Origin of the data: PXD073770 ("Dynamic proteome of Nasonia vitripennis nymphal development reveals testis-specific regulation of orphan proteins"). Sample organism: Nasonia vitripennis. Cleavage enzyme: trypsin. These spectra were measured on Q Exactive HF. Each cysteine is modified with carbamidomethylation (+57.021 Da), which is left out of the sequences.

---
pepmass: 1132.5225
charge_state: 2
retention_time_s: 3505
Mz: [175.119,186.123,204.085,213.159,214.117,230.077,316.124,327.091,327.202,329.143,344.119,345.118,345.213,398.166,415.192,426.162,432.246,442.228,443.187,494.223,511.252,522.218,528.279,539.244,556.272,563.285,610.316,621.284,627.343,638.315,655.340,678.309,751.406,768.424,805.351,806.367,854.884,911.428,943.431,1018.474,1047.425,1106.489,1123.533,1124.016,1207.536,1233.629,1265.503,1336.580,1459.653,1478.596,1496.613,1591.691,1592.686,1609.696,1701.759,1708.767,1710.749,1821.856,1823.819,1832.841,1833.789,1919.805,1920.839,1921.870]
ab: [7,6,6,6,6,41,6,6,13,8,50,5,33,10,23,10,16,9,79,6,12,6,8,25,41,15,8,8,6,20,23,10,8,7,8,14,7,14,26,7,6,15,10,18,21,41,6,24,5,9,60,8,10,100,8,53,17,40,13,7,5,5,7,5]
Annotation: 345.213 is y3, 432.246 is y4, 563.285 is y5, 678.309 is y6, 806.367 is y7, 943.431 is y8, 1106.489 is y9, 1207.536 is y10, 1336.580 is y11, 1496.613 is y12, 1609.696 is y13, 805.351 is y13++, 1708.767 is y14, 854.884 is y14++, 1821.856 is y15, 911.428 is y15++, 230.077 is b2, 344.119 is b3, 443.187 is b4, 556.272 is b5, 655.340 is b6, 768.424 is b7, 1701.759 is b14, 1919.805 is b16, 327.202 is y3-H2O, 1478.596 is y12-H2O, 1591.691 is y13-H2O, 327.091 is b3-NH3, 426.162 is b4-NH3, 539.244 is b5-NH3, 638.315 is b6-NH3, 316.124 is a3, 415.192 is a4, 528.279 is a5, 627.343 is a6, 1124.016 is p-NH3++, 186.123 is internal NV-CO, 213.159 is internal VL, 214.117 is internal NV, 329.143 is internal DNV, 442.228 is internal DNVL, 1592.686 is y13-H2O 13C
Rank 1: NDNVLVLCETYHQDMSPTK
Reliability: 99%
PTMs: only the fixed ones
Backbone bonds with an ion: 15 of 18
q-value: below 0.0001
Protein's organism: Nasonia vitripennis
Precursor neutral mass: 2263.030 Da
Stretches of unproven order: N1-D2, P17-K19